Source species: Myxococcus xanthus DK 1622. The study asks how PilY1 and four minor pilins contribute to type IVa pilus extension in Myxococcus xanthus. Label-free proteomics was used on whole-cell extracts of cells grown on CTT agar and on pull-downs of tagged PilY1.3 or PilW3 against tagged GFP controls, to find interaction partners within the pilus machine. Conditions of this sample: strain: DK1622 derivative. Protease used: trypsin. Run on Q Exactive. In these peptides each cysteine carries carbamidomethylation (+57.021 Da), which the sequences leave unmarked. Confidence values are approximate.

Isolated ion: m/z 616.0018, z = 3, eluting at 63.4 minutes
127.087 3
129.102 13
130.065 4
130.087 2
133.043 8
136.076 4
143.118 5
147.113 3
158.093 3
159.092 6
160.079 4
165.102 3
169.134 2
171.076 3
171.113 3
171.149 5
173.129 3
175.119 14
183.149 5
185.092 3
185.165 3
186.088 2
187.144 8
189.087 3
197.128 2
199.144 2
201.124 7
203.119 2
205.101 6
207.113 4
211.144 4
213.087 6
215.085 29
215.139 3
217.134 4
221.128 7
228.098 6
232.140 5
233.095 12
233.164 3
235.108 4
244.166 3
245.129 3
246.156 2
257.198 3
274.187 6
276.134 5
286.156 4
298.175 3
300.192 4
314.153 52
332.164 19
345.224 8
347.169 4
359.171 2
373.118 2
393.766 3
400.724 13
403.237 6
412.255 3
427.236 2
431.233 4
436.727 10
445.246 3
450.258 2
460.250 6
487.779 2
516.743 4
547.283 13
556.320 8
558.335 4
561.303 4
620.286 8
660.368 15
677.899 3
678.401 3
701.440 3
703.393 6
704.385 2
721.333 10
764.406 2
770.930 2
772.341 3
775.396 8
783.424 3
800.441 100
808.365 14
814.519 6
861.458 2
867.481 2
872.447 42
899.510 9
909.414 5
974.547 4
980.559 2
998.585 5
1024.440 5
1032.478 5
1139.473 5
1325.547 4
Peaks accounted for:
175.119  y1 +R
246.156  y2 +A
345.224  y3 +V
460.250  y4 +D
547.283  y5 +S
660.368  y6 +L
775.396  y7 +D
872.447  y8 +P
436.727  y8++
1032.478  y9 +C
516.743  y9++
257.198  b2 +KK
129.102  b2++
701.440  b6
814.519  b7 +L
974.547  b8 +C
487.779  b8++
158.093  y1-NH3
298.175  internal PLS
373.118  internal CPD
445.246  internal PLSF
133.043  immonium C(cam)
First choice: KKPLSFLCPDLSDVAR
Confidence: confident, 99%
Calculated monoisotopic mass: 1844.9819 Da
Mass error: +0.9 ppm
Bond coverage: 11 of 15
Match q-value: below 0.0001
Organism: Myxococcus xanthus
Measured neutral mass: 1844.984 Da
Order taken from the database: P3-F6
Probably mixed in: MTVVPFGPVQR (2+, m/z 615.84): b2 233.095, b3 332.164, b4 431.233, y5 556.320, y6 703.393, y7 800.441, y8 899.510, y9 998.585